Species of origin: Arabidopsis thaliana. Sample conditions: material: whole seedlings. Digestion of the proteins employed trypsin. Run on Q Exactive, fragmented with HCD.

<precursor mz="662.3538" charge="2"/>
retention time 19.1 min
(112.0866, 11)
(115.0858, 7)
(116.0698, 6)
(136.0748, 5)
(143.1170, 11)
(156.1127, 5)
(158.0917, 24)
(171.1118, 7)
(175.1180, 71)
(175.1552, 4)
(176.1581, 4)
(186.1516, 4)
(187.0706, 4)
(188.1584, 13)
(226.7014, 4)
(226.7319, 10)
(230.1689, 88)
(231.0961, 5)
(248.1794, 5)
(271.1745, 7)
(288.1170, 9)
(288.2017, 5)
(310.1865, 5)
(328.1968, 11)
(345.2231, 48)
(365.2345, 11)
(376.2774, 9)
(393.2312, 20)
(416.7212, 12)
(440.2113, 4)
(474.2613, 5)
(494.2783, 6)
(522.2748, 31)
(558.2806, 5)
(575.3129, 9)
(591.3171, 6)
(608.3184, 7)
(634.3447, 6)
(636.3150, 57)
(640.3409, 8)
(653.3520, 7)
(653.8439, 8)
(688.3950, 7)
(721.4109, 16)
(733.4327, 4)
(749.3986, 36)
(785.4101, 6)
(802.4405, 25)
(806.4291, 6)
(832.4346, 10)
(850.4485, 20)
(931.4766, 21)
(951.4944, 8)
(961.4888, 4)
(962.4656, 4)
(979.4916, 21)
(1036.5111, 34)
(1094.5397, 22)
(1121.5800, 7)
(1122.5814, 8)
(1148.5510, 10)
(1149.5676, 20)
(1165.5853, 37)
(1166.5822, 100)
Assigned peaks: 112.0866 (Imm-R-NH3), 136.0748 (Imm-Y), 158.0917 (y1-NH3), 175.1180 (y1), 187.0706 (int GE), 230.1689 (tag ion), 271.1745 (y2-NH3), 288.1170 (int TGE), 288.2017 (y2), 365.2345 (a1), 393.2312 (b1), 474.2613 (y4), 494.2783 (a2), 522.2748 (b2), 558.2806 (y5-NH3), 575.3129 (y5), 608.3184 (a3), 636.3150 (b3), 653.3520 (parent-H2O²⁺), 653.8439 (parent-NH3²⁺), 688.3950 (y6), 721.4109 (a4), 749.3986 (b4), 785.4101 (y7-NH3), 802.4405 (y7), 832.4346 (b5-H2O), 850.4485 (b5), 931.4766 (y8), 1036.5111 (b7)
Ranked matches:
#1 [+229.1629]-YENITGELR | 60%
#2 [+229.1629]-YENITEGLR | 35%
Two adjacent residues could be the other way round.
Observed mass: 1322.693 Da